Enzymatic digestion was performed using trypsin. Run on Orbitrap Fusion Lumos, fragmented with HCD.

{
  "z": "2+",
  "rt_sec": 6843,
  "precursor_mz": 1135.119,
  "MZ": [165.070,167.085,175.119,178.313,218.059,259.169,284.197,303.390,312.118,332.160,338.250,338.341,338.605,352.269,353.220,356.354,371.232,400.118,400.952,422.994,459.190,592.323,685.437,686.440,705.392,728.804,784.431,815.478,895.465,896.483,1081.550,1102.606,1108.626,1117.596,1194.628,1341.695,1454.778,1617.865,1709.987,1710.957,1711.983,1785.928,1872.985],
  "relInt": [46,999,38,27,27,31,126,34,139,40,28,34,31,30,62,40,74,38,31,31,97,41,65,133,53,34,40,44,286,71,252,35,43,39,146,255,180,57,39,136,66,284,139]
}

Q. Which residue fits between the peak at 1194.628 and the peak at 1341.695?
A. A difference of 147.067 is observed; it matches phenylalanine (F), residue mass 147.068.

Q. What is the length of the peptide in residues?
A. A total of 19 residues.

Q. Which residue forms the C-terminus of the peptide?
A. Arginine, written R.

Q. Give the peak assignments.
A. 175.119 = y1, 895.465 = y7, 1081.550 = y8, 1194.628 = y9, 1341.695 = y10, 1454.778 = y11, 1617.865 = y12, 1785.928 = y14, 1872.985 = y15, 284.197 = b3, 815.478 = b8, 332.160 = int PAY, 371.232 = int GLIS

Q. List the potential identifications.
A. LGLISPAYLFLWPEAFLYR (0.99)

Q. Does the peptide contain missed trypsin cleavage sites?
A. No missed cleavages.